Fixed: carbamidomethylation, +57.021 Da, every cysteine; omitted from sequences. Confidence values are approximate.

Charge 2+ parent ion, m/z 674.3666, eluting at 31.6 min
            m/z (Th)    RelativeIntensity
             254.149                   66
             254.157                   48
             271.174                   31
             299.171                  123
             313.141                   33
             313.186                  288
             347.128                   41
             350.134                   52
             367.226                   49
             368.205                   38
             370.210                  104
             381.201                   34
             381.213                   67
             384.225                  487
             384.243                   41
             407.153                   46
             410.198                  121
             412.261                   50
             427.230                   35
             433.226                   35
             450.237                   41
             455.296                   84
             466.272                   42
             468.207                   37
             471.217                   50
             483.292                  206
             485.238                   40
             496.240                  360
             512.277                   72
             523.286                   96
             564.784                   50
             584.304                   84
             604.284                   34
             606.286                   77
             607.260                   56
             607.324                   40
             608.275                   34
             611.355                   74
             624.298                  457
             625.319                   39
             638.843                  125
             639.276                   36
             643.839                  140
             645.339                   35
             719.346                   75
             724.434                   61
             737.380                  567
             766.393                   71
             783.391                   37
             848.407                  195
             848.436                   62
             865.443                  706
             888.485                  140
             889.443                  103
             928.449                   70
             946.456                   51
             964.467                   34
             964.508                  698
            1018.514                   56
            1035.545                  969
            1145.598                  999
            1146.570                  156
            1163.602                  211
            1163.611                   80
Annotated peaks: 299.17 (int. QAV), 313.19 (b3), 350.13 (int. DYA), 370.21 (int. QLQ), 381.21 (y3), 384.23 (b4), 407.15 (int. QDY), 427.23 (int. QAVQ), 433.23 (y7^2), 455.30 (a5), 466.27 (b5-NH3), 483.29 (b5), 485.24 (int. QLQD), 496.24 (y4), 606.29 (y5-H2O), 611.36 (b6), 624.30 (y5), 638.84 (y11^2), 724.43 (b7), 737.38 (y6), 848.41 (y7-NH3), 865.44 (y7), 964.51 (y8), 1018.51 (y9-NH3), 1035.55 (y9), 1145.60 (y10-H2O), 1146.57 (y10-NH3), 1163.60 (y10)
Peptide: AIQAVQLQDYAK (99%)
Formula: C60H98N16O19
Calculated mass: 1346.7194 Da
Error: -0.6 ppm
Intensity explained: 78%
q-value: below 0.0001
From protein: Protein FlbA (flbA, P21296)
Protein's organism: Caulobacter vibrioides
Precursor neutral mass: 1346.719 Da

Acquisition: Material from Caulobacter vibrioides NA1000 was analysed. Protein digestion was performed with trypsin. MS used: timsTOF Pro.